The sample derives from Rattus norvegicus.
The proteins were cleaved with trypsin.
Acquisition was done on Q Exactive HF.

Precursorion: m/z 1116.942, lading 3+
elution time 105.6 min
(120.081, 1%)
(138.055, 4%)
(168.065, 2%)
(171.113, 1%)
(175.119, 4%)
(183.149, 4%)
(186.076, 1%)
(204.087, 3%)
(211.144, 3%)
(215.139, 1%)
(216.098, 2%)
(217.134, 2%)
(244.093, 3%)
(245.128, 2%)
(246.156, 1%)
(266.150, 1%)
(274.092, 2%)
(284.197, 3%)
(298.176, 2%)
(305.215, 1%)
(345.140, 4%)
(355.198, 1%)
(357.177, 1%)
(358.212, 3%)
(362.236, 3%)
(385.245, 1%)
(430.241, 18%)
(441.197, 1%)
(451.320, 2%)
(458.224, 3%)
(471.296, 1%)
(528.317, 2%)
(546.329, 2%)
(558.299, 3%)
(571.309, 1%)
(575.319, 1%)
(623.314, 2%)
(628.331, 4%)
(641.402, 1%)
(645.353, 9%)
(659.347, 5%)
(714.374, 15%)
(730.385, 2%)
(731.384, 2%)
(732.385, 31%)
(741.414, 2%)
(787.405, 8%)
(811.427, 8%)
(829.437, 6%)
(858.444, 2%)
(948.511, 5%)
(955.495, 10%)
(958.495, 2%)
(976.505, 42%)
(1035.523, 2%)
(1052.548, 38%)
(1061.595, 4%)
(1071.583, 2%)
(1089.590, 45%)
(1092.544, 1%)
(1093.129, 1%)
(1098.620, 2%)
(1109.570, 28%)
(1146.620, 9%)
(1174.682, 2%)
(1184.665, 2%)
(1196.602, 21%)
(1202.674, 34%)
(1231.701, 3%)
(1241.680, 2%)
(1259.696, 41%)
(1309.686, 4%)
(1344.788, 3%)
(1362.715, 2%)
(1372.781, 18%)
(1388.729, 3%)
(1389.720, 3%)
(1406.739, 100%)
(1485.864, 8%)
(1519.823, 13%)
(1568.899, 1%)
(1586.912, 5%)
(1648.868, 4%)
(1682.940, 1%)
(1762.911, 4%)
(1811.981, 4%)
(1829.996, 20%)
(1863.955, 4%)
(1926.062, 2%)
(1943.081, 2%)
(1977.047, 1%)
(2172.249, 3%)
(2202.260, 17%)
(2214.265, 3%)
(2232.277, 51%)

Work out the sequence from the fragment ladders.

With a charge of 3+, the precursor at m/z 1116.942 amounts to 3347.804 Da as a neutral molecule.

Series: y; read from: C-terminus; start: water plus a proton (19.018):
y1 175.119: +156.101 = R
y2 246.156: +71.037 = A
y4 430.241: +184.085 = a gap, perhaps P + S
y5 558.299: +128.058 = Q
y6 659.347: +101.048 = T
y7 730.385: +71.038 = A
y8 787.405: +57.020 = G
y9 858.444: +71.039 = A
y10 955.495: +97.051 = P
y11 1052.548: +97.053 = P
y12 1109.570: +57.022 = G
y13 1196.602: +87.032 = S
y14 1309.686: +113.084 = L/I
y15 1406.739: +97.053 = P
y16 1519.823: +113.084 = L/I
y17 1648.868: +129.045 = E
y18 1762.911: +114.043 = N
y19 1863.955: +101.044 = T
y20 1977.047: +113.092 = L/I
End of the y ladder to MH+: 1371.76 = a gap, left open

b series from the N-terminal end, starting value H+ (1.007):
b1 362.236: +361.229 = G with the terminal +304.21
b 645.353: +283.117 = a gap, perhaps P + W
b 732.385: +87.032 = S
b 829.437: +97.052 = P
b 976.505: +147.068 = F
b 1089.590: +113.085 = L/I
b 1202.674: +113.084 = L/I
b 1259.696: +57.022 = G
b 1372.781: +113.085 = L/I
b 1485.864: +113.083 = L/I
b 1586.912: +101.048 = T
b 1829.996: +243.084 = a gap, perhaps D + Q, or E + N, or G + W
b 1943.081: +113.085 = L/I

Reading, N- to C-terminus: [TMTpro]-G[283.117]SPFLLGLLTNELPLSGPPAGATQ[184.085]AR (unresolved stretches are given as masses). L is written for L/I.

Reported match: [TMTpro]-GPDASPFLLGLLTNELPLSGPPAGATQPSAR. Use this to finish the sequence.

283.117 Da is PDA, whose residues add up to 283.117.
184.085 Da is PS, whose residues add up to 184.085.
Total: 3347.805 Da calculated, 3347.804 Da from the precursor.

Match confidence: near certain
Annotated peaks: immonium F (120.081), int(LG) (171.113), y1 (175.119), int(LP-CO) (183.149), int(LP) (211.144), int(LT) (215.139), int(TN) (216.098), int(PF-CO) (217.134), int(NE) (244.093), int(PF) (245.128), y2 (246.156), int(PPA) (266.150), int(LLG) (284.197), int(PLS) (298.176), intact tag (305.215), int(TNE) (345.140), int(PLSG) (355.198), int(NEL) (357.177), int(PFL) (358.212), b1 (362.236), int(GLLT) (385.245), y4 (430.241), int(LTNE) (458.224), int(PFLL) (471.296), int(PFLLG) (528.317), y5 (558.299), int(PFLLGL) (641.402), b4 (645.353), y6 (659.347), b5-H2O (714.374), y7 (730.385), b5 (732.385), y8 (787.405), b6-H2O (811.427), b6 (829.437), y9 (858.444), a7 (948.511), y10 (955.495), b7-H2O (958.495), b7 (976.505), y11-NH3 (1035.523), y11 (1052.548), a8 (1061.595), b8-H2O (1071.583), b8 (1089.590), y12-NH3 (1092.544), y12 (1109.570), a9 (1174.682), b9-H2O (1184.665), y13 (1196.602), b9 (1202.674), a10 (1231.701), b10-H2O (1241.680), b10 (1259.696), y14 (1309.686), a11 (1344.788), b11 (1372.781), y15-H2O (1388.729), y15-NH3 (1389.720), y15 (1406.739), b12 (1485.864), y16 (1519.823), b13-H2O (1568.899), b13 (1586.912), y17 (1648.868), b14-H2O (1682.940), y18 (1762.911), b15-H2O (1811.981), b15 (1829.996), y19 (1863.955), b16-NH3 (1926.062), b16 (1943.081), y20 (1977.047)